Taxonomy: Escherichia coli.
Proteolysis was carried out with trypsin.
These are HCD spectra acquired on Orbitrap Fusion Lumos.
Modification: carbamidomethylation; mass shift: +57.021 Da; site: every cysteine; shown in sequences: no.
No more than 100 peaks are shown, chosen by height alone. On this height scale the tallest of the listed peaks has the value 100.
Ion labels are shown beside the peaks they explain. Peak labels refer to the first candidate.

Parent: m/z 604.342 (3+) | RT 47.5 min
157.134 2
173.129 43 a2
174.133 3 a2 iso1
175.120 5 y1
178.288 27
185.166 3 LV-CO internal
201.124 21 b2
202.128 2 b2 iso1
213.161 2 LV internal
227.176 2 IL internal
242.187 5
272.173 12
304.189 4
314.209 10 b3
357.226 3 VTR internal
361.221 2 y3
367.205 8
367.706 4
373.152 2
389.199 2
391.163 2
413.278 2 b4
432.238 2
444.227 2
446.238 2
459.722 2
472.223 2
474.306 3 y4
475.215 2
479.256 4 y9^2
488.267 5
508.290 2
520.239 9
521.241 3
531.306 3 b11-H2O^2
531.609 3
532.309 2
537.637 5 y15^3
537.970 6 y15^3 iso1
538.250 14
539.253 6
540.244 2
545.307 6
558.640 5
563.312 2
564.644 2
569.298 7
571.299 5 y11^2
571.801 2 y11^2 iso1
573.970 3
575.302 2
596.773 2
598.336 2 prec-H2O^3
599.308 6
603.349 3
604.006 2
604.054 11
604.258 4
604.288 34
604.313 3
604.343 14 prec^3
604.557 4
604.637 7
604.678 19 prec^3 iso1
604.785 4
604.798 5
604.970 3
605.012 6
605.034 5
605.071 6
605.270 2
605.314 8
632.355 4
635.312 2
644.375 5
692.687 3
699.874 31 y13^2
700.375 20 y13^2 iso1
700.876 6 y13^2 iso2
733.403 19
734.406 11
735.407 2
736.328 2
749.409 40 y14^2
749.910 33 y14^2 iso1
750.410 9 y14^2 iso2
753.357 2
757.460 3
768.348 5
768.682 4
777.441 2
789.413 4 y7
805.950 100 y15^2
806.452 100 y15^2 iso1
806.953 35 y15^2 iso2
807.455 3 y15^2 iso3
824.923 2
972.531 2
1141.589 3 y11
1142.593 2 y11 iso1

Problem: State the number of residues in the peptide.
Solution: Length: 17 residues.

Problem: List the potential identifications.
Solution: SILVTRPSPAGEELVSR, probability 99%